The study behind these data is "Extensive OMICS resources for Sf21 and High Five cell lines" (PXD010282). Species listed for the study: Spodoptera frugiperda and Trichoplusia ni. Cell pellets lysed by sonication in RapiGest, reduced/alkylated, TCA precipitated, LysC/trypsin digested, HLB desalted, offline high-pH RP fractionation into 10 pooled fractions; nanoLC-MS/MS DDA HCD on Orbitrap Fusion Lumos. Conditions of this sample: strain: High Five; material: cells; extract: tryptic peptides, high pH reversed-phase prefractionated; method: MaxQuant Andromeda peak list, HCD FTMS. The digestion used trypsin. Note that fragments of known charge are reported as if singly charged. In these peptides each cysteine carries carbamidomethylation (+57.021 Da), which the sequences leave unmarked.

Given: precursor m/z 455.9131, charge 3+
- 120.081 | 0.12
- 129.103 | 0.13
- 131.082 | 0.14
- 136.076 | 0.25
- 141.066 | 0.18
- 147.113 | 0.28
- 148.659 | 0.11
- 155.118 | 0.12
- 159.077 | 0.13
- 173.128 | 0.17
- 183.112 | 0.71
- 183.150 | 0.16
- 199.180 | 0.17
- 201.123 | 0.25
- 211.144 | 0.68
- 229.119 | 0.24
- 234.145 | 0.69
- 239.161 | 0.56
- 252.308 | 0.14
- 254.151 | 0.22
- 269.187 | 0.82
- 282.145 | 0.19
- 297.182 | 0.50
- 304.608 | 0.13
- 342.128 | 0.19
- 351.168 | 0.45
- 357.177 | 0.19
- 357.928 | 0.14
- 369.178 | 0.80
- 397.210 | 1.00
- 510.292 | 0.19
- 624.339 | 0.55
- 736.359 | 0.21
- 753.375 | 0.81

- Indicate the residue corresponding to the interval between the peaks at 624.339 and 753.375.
  A gap of 129.036 fits glutamate (E), residue mass 129.043.

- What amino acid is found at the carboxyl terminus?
  That is lysine (K).

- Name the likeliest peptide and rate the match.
  EVASLIENLYSK, 0.99

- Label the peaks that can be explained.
  - 147.113: y1
- 234.145: y2
- 397.210: y3
- 510.292: y4
- 624.339: y5
- 753.375: y6
- 229.119: b2
- 129.103: y1-H2O
- 736.359: y6-NH3
- 282.145: b3-H2O
- 369.178: b4-H2O
- 201.123: a2
- 131.082: int(AS-CO)
- 141.066: int(AS-H2O)
- 159.077: int(AS)
- 357.177: int(IEN)
- 136.076: immonium Y

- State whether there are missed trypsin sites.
  No, none.

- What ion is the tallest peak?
  The m/z 397.210 peak is y3, meaning the last 3 residues (YSK), charge 1+.

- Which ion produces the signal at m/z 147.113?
  The identity of the m/z 147.113 peak is y1: the last residue (K), charge 1+.